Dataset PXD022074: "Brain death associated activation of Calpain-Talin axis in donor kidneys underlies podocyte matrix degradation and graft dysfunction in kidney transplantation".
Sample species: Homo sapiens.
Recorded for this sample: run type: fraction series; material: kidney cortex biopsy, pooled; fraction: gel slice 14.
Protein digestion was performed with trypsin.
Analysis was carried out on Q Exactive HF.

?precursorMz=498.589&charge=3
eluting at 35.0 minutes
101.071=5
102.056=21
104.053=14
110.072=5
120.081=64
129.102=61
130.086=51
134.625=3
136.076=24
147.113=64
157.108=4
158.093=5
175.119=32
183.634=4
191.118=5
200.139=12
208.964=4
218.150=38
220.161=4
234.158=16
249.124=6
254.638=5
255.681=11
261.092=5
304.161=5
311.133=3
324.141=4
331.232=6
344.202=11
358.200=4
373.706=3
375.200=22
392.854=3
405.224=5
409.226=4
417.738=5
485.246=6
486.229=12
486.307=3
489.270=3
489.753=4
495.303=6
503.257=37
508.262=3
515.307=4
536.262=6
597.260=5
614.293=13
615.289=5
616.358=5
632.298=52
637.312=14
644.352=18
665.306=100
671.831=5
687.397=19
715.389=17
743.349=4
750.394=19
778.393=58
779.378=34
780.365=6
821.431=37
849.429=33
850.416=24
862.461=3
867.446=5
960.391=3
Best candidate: RKVMEAFEQAER
Conf.: near certain, 99%
Could also be: -
Molecular formula: C63H104N20O20S
Explained intensity: 39%
Backbone bonds with an ion: 8 of 11
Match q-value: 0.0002
Protein: 2-oxoisovalerate dehydrogenase subunit alpha, mitochondrial (BCKDHA, P12694)
Protein positions: 388-399
Species: Homo sapiens
Measured neutral mass: 1492.745 Da
Order taken from the database: R1-M4
Peak labels: immonium Q = 101.071; immonium E = 102.056; immonium M = 104.053; immonium F = 120.081; y1-H2O = 157.108; y1-NH3 = 158.093; y1 = 175.119; b3-H2O^2 = 183.634; y2 = 304.161; b6^2 = 358.200; y3 = 375.200; y4-H2O = 485.246; y4-NH3 = 486.229; y4 = 503.257; b4 = 515.307; y5-H2O = 614.293; a5 = 616.358; y5 = 632.298; b5 = 644.352; a6 = 687.397; b6 = 715.389; y6 = 779.378; y7 = 850.416; b7 = 862.461